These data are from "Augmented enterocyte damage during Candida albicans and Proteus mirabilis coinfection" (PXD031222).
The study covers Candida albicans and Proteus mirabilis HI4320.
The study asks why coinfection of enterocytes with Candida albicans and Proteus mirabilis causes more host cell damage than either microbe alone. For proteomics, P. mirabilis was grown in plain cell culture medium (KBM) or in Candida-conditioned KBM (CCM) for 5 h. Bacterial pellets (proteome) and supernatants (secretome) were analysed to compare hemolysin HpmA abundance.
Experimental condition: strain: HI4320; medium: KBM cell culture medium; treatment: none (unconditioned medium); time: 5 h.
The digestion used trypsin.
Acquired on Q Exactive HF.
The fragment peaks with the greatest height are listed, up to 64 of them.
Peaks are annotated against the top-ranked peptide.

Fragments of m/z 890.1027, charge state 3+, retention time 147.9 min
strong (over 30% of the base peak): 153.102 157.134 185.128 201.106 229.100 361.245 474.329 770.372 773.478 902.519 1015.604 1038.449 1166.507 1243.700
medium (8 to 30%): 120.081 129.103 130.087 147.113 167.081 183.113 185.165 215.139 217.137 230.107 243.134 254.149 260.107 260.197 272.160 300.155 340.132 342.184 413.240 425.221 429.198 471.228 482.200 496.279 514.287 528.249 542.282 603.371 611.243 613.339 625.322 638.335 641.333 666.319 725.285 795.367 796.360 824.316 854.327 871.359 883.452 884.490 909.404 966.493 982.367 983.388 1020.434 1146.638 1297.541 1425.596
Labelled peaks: 147.11 = y1 +K; 260.20 = y2 +L; 361.25 = y3 +T; 474.33 = y4 +L; 603.37 = y5 +E; 773.48 = y7 +GL; 902.52 = y8 +E; 1015.60 = y9 +I; 1146.64 = y10 +M; 1243.70 = y11 +P; 185.13 = b2 +AL; 272.16 = b3 +S; 666.32 = b7; 795.37 = b8 +E; 909.40 = b9 +N; 1038.45 = b10 +E; 1166.51 = b11 +Q; 1297.54 = b12 +M; 1425.60 = b13 +Q; 129.10 = y1-18; 130.09 = y1-17; 254.15 = b3-18; 1020.43 = b10-18; 157.13 = a2; 201.11 = internal PM-28; 215.14 = internal LT; 229.10 = internal PM; 243.13 = internal IE; 260.11 = internal QM; 300.16 = internal IEG; 342.18 = internal PMI; 413.24 = internal IEGL; 429.20 = internal EGLE; 471.23 = internal PMIE; 528.25 = internal PMIEG; 641.33 = internal PMIEGL
Best candidate: ALSAADHENEQMQPMIEGLELTLK, probability 0.99
Elemental formula: C113H186N30O40S2
Calculated mass: 2667.2884 Da
Precursor mass error: -0.8 ppm
Share of listed intensity explained: 72%
Backbone bonds with an ion: 18 of 23
From protein: Protein GrpE (grpE, B4F059)
Position in protein: 114-137
Organism: Proteus mirabilis
Measured neutral mass: 2667.286 Da
Residues whose order the peaks leave open: A1-L2, A4-H7, G18-L19